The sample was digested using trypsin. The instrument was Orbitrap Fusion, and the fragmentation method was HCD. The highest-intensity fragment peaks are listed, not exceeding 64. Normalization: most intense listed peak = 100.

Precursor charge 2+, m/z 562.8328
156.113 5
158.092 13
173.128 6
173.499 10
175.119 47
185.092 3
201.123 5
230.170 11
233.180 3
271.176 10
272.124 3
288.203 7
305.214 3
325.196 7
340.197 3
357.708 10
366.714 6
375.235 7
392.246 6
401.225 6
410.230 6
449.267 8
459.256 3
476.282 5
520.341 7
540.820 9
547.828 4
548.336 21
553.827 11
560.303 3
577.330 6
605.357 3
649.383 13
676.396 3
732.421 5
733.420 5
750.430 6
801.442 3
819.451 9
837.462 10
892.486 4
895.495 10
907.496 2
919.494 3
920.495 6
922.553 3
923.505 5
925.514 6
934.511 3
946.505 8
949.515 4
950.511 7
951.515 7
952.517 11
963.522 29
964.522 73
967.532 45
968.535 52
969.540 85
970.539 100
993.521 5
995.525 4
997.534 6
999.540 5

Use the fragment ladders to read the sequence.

At charge 2+, a precursor m/z of 562.8328 gives a neutral mass of 1123.651 Da.

y series (read from the C-terminus; start 19.018, water plus a proton):
y1 175.119: +156.101 = R
y2 288.203: +113.084 = L/I
y3 375.235: +87.032 = S
y4 476.282: +101.047 = T
y5 577.330: +101.048 = T
y6 676.396: +99.066 = V
y7 733.420: +57.024 = G
MH+ minus the last y ion: 391.24 = S with the terminal +304.21

With a proton (1.007) as the starting point, the b ladder from the N-terminus reads:
b1 392.246: +391.239 = S with the terminal +304.21
b2 449.267: +57.021 = G
b3 548.336: +99.069 = V
b4 649.383: +101.047 = T
b5 750.430: +101.047 = T
b6 837.462: +87.032 = S
Between the last b ion and the whole peptide (MH+ - H2O): 269.19 = a gap that could be L/I + R

Assigned peptide (+304.21)-SGVTTSLR, theoretical mass 1123.652 Da. Telling L from I takes more than these masses.

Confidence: 99%
Interpreted peaks: 158.092 [y1-NH3], 175.119 [y1], 271.176 [y2-NH3], 288.203 [y2], 305.214 [cleaved tag], 375.235 [y3], 392.246 [b1], 449.267 [b2], 459.256 [y4-NH3], 476.282 [y4], 520.341 [a3], 548.336 [b3], 553.827 [parent-H2O++], 560.303 [y5-NH3], 577.330 [y5], 649.383 [b4], 676.396 [y6], 732.421 [b5-H2O], 733.420 [y7], 750.430 [b5], 819.451 [b6-H2O], 837.462 [b6]